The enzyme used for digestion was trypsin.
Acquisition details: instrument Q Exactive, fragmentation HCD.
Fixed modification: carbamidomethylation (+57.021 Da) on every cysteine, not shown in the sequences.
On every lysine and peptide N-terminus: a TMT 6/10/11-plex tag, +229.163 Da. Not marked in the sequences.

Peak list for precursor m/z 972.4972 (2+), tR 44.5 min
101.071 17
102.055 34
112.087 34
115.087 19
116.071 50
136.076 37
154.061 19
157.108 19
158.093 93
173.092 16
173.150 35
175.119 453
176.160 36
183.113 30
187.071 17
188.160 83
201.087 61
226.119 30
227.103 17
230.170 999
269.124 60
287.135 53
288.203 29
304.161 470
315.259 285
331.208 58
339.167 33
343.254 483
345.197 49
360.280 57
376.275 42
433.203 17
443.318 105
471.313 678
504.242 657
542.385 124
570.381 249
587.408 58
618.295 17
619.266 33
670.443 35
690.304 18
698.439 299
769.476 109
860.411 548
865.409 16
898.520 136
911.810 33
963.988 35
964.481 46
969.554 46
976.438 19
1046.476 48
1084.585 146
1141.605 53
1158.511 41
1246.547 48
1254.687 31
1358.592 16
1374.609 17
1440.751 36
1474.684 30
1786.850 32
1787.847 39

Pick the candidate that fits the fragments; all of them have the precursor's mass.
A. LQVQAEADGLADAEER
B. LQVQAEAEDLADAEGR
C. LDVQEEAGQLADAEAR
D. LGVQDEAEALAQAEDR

Choice A (LQVQAEADGLADAEER).

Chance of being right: 99%
Annotation: 230.170 (whole tag), 471.313 (b2), 504.242 (y4), 860.411 (y8), 343.254 (b1), 304.161 (y2), 175.119 (y1), 698.439 (b4), 315.259 (a1), 570.381 (b3), 1084.585 (b8), 898.520 (b6), 542.385 (a3), 769.476 (b5), 443.318 (a2), 158.093 (y1-NH3), 201.087 (internal AE), 287.135 (y2-NH3), 1141.605 (b9), 1046.476 (y10), 1246.547 (y12), 964.481 (parent-NH3++ 13C), 969.554 (b7), 1440.751 (b12), 963.988 (parent-NH3++), 670.443 (a4), 112.087 (imm R-NH3), 102.055 (imm E), 619.266 (y5), 1254.687 (b10), 157.108 (y1-H2O), 690.304 (y6), 1374.609 (y13), 187.071 (internal AD), 433.203 (y3), 101.071 (imm Q), 173.092 (internal AE-CO)